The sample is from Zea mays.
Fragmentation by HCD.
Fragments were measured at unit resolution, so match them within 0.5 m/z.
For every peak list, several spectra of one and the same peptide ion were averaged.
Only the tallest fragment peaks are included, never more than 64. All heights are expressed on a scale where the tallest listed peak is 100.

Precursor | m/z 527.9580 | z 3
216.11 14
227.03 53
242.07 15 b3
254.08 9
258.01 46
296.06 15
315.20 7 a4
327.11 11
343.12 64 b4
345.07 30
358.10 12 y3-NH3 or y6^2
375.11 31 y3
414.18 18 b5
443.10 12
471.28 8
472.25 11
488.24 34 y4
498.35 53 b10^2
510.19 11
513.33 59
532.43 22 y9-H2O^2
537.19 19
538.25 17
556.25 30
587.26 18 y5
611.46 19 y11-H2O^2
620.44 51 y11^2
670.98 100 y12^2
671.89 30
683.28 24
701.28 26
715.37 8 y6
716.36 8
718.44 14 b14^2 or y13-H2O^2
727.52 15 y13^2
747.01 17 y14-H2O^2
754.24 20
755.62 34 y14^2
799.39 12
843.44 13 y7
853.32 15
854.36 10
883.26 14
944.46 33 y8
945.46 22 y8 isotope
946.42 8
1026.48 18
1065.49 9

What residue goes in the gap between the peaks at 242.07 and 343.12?
The match is threonine (T): gap 101.05, residue mass 101.05.

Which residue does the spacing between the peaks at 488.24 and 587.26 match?
The residue matching the gap of 99.02 is valine (V), residue mass 99.07.

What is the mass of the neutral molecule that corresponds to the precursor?
M = (m/z − 1.00728) × 3 = 1580.852 Da.

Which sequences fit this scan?
- AGLTASHTQQVLVEK: firm

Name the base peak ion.
That peak, m/z 670.98, is y12^2: the last 12 residues (TASHTQQVLVEK), charge 2+.

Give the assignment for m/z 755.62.
It is y14^2 at m/z 755.62: the last 14 residues (GLTASHTQQVLVEK), charge 2+.